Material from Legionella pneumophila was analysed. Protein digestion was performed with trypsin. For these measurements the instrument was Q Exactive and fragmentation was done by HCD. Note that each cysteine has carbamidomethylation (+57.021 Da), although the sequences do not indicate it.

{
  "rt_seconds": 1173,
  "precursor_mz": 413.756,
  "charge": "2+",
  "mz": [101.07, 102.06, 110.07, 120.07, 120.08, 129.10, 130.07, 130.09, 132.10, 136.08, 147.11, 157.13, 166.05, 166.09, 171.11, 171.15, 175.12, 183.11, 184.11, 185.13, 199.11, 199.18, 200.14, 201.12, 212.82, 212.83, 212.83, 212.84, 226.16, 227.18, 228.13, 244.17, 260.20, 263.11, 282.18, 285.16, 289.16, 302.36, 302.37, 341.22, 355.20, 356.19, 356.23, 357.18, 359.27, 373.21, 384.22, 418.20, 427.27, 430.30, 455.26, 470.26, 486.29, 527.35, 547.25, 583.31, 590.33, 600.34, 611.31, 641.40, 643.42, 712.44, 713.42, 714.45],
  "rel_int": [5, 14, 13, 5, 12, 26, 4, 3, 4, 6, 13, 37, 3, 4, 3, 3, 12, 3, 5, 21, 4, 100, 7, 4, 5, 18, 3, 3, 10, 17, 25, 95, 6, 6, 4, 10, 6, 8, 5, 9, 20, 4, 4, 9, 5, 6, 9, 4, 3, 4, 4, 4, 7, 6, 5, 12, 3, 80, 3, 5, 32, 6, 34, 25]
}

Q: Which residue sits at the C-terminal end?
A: Lysine [K].

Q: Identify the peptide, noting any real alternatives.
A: IINIEPK (confidence 90%)

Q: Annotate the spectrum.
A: y1+ (147.11); y2+ (244.17); y3+ (373.21); y4+ (486.29); y5+ (600.34); y6+ (713.42); b2+ (227.18); b3+ (341.22); y1-H2O+ (129.10); y1-NH3+ (130.09); y2-H2O+ (226.16); y3-H2O+ (355.20); y5-NH3+ (583.31); a2+ (199.18); internal IN-CO (200.14); internal IN (228.13); internal NIE (357.18); internal INIE (470.26); immonium E (102.06)
Probable co-eluting peptide: LAGGVAVIK, 2+, precursor 414.27. Ions: b2+ (185.13); y2+ (260.20); y3+ (359.27); y4+ (430.30); y7+ (643.42); y8+ (714.45)